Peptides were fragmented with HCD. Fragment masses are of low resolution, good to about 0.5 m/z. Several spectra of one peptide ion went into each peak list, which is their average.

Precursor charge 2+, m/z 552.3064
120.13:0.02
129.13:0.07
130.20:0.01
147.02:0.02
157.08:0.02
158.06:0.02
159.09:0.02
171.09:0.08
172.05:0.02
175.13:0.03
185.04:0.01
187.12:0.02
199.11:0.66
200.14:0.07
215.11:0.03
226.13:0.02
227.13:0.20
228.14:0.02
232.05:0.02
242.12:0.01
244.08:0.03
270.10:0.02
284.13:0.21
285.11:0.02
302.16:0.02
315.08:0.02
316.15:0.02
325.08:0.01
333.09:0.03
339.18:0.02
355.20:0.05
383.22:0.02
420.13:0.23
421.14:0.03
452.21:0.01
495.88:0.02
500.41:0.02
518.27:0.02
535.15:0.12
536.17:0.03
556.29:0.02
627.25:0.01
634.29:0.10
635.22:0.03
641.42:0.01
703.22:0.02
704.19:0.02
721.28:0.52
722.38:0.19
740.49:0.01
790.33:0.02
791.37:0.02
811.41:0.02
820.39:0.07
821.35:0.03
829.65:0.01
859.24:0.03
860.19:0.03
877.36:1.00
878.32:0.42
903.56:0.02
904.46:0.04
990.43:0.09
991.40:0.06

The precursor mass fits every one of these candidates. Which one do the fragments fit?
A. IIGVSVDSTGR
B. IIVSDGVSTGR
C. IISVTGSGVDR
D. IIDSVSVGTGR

A, that is, IIGVSVDSTGR. b and y ions that find a matching peak: 14 for A, 8 for B, 6 for C and 7 for D.

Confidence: 99%
Peak annotations: {"175.13": "y1", "199.11": "a2", "215.11": "y2-NH3", "227.13": "b2", "284.13": "b3", "333.09": "y3", "355.20": "a4", "420.13": "y4", "421.14": "y4 M+1", "518.27": "y5-NH3", "535.15": "y5", "536.17": "y5 M+1", "634.29": "y6", "635.22": "y6 M+1", "721.28": "y7", "722.38": "y7 M+1", "820.39": "y8", "821.35": "y8 M+1", "877.36": "y9", "878.32": "y9 M+1", "990.43": "y10", "991.40": "y10 M+1"}